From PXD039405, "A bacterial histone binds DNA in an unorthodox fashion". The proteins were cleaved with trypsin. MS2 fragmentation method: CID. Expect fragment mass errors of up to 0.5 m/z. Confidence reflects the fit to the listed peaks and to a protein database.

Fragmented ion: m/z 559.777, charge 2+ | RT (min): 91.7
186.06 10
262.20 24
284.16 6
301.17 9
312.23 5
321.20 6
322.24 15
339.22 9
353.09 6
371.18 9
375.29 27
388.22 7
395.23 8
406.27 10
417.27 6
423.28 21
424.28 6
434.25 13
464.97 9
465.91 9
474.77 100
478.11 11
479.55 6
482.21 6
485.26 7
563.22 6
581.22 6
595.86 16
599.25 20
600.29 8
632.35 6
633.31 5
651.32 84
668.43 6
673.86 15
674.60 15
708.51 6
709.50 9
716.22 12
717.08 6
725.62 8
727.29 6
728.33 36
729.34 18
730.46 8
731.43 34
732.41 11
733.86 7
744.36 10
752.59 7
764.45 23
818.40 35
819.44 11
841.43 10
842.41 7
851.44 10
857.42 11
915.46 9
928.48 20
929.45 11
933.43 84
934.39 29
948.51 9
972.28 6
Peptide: GQDSWGLIDK (almost certain)
Calculated mass: 1117.5404 Da
Bonds covered: 5 of 9
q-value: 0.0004
From protein: Heat-shock protein (B9G79_05360, A0A1Z3N6F8)
Protein's organism: Bdellovibrio bacteriovorus
Observed mass: 1117.539 Da
Order not fixed by the main ion series: G1-Q2, W5-L7, D9-K10
Ion assignments:
186.06 10 b2
262.20 24 y2
284.16 6 b3-NH3
301.17 9 b3
312.23 5 none
321.20 6 none
322.24 15 none
339.22 9 none
353.09 6 none
371.18 9 b4-NH3
375.29 27 y3
388.22 7 b4
395.23 8 none
406.27 10 none
417.27 6 none
423.28 21 none
424.28 6 none
434.25 13 none
464.97 9 none
465.91 9 none
474.77 100 none
478.11 11 none
479.55 6 none
482.21 6 none
485.26 7 none
563.22 6 none
581.22 6 none
595.86 16 none
599.25 20 none
600.29 8 none
632.35 6 none
633.31 5 none
651.32 84 none
668.43 6 none
673.86 15 none
674.60 15 none
708.51 6 none
709.50 9 none
716.22 12 none
717.08 6 none
725.62 8 none
727.29 6 b7-NH3
728.33 36 none
729.34 18 none
730.46 8 none
731.43 34 y6
732.41 11 y6 iso1
733.86 7 none
744.36 10 b7
752.59 7 none
764.45 23 none
818.40 35 y7
819.44 11 y7 iso1
841.43 10 none
842.41 7 none
851.44 10 none
857.42 11 b8
915.46 9 y8-H2O
928.48 20 none
929.45 11 none
933.43 84 y8
934.39 29 y8 iso1
948.51 9 none
972.28 6 none